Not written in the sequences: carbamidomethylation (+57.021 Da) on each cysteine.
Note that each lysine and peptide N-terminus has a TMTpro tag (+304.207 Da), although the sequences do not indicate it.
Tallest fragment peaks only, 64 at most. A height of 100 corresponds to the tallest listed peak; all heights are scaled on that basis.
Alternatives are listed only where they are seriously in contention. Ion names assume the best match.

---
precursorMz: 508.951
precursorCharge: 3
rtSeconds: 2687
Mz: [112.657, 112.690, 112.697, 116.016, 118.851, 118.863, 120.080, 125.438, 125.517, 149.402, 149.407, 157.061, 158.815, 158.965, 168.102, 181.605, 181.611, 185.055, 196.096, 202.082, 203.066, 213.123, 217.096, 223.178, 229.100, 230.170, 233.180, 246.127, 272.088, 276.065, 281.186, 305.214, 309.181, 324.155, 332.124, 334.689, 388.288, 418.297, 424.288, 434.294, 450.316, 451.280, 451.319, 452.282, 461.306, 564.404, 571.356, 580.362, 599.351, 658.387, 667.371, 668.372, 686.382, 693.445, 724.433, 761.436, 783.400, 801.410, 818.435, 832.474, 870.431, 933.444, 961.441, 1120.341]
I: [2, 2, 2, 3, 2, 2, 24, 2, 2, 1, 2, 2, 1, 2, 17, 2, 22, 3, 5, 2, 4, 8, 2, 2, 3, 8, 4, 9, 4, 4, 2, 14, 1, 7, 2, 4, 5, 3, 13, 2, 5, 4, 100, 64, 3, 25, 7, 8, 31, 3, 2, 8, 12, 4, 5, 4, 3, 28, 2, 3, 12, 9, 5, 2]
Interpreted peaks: y1 +K 451.319, y2 +L 564.404, y3 +C 724.433, b1 +F 452.282, b2 +F 599.351, b3 +S 686.382, b4 +D 801.410, b5 +C 961.441, y1-NH3 434.294, b3-H2O 668.372, b4-H2O 783.400, a1 424.288, a2 571.356, a3 658.387, a5 933.444, SD-H2O internal 185.055, SD internal 203.066, DC internal 276.065, imm F 120.080, intact tag 305.214
Putative peptide: FFSDCLK (prob. 0.99)
Molecular formula: C58[13C]14H111N11[15N]4O18S
Share of listed intensity explained: 66%
Backbone bonds with an ion: 6 of 6
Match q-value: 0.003
Protein match: Inactive dipeptidyl peptidase 10 (DPP10, Q8N608)
Protein positions: 776-782
Organism: Homo sapiens
Stretches of unproven order: none

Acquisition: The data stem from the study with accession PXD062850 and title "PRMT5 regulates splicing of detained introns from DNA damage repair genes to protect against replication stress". Derived from Homo sapiens. Conditions of this sample: material: Merkel cell carcinoma cells. The digest was prepared with trypsin. Note that the data were acquired on Orbitrap Eclipse with HCD fragmentation.